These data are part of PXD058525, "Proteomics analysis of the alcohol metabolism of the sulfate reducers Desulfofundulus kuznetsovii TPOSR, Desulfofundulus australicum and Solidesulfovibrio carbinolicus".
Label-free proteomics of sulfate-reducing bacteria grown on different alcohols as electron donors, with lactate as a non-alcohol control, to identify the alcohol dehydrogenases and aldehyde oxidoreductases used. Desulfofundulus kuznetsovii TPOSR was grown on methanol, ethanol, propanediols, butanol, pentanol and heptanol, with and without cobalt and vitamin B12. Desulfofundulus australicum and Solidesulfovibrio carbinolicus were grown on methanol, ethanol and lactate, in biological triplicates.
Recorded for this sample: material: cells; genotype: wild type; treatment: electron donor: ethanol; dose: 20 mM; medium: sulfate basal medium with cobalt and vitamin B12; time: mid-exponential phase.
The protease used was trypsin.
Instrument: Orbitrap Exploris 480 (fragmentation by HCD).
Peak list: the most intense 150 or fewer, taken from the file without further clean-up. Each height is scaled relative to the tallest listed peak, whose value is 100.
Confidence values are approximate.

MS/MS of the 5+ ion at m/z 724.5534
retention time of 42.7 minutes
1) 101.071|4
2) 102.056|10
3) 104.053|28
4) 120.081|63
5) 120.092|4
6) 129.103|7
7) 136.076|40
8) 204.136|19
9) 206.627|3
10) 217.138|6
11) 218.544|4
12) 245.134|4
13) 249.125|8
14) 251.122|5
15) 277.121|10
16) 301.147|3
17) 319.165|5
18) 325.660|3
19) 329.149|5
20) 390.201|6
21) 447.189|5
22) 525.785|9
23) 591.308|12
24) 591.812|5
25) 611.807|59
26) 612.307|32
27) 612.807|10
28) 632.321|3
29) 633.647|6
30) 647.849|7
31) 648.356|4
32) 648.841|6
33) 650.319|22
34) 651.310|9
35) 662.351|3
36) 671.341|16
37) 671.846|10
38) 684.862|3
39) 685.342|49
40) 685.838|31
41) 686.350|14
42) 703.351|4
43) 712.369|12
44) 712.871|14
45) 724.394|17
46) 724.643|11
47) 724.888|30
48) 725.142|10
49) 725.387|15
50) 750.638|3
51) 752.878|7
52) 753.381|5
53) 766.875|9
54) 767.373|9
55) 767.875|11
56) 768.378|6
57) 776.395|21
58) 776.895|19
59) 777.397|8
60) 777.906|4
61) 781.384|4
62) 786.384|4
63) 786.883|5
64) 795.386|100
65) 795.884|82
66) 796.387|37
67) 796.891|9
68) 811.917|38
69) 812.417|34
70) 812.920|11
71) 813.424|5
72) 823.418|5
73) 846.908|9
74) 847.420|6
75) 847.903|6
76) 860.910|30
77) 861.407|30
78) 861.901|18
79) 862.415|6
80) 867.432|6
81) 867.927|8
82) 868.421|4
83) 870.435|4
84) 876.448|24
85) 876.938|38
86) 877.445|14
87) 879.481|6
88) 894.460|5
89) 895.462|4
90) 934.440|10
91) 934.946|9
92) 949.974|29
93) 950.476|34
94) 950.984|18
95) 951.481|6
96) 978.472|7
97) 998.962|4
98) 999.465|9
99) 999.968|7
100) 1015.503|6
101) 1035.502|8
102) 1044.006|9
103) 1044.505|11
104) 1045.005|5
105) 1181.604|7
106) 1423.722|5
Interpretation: MIIGRDHAGVGDFYGMFEAQEIFDRIPYADGK [confident, 99%]
Mods: none; Mass error: +6.5 ppm; Backbone bonds with an ion: 20 of 31; Stretches of unproven order: M1-I2, I3-D6, G9-V10, G11-D12, F23-I26, P27-Y28, G31-K32
Assigned peaks: 101.071 is imm. Q, 102.056 is imm. E, 104.053 is imm. M, 120.081 is imm. F, 129.103 is y1-H2O, 136.076 is imm. Y, 204.136 is y2, 217.138 is a2, 245.134 is b2, 249.125 is FE-CO internal, 277.121 is FE internal, 301.147 is y3-H2O, 319.165 is y3, 325.660 is y6^2, 329.149 is EAQ internal, 390.201 is y4, 447.189 is PYAD internal, 525.785 is b10^2, 591.308 is y10^2, 591.812 is y10^2 iso1, 611.807 is b12^2, 612.307 is b12^2 iso1, 612.807 is b12^2 iso2, 633.647 is y16^3, 647.849 is y11^2, 648.356 is y11^2 iso1, 650.319 is y6, 685.342 is b13^2, 685.838 is b13^2 iso1, 712.369 is y12^2, 712.871 is y12^2 iso1, 766.875 is b14^2, 767.373 is b14^2 iso1, 767.875 is y13-NH3^2, 768.378 is y13-NH3^2 iso1, 776.395 is y13^2, 776.895 is y13^2 iso1, 777.397 is y13^2 iso2, 786.384 is b15-H2O^2, 786.883 is b15-NH3^2, 795.386 is b15^2, 795.884 is b15^2 iso1, 796.387 is b15^2 iso2, 796.891 is b15^2 iso3, 811.917 is y14^2, 812.417 is y14^2 iso1, 812.920 is y14^2 iso2, 813.424 is y14^2 iso3, 823.418 is b7, 860.910 is b16^2, 861.407 is b16^2 iso1, 867.432 is y15-H2O^2, 867.927 is y15-NH3^2, 876.448 is y15^2, 894.460 is b8, 895.462 is b8 iso1, 934.440 is b17^2, 934.946 is b17^2 iso1, 949.974 is y16^2, 950.476 is y16^2 iso1, 950.984 is y16^2 iso2, 951.481 is y16^2 iso3, 978.472 is y26^3, 998.962 is b18^2, 999.465 is b18^2 iso1, 999.968 is b18^2 iso2, 1015.503 is y17^2, 1035.502 is y18-NH3^2, 1044.006 is y18^2, 1044.505 is y18^2 iso1, 1045.005 is y18^2 iso2, 1181.604 is y10, 1423.722 is y12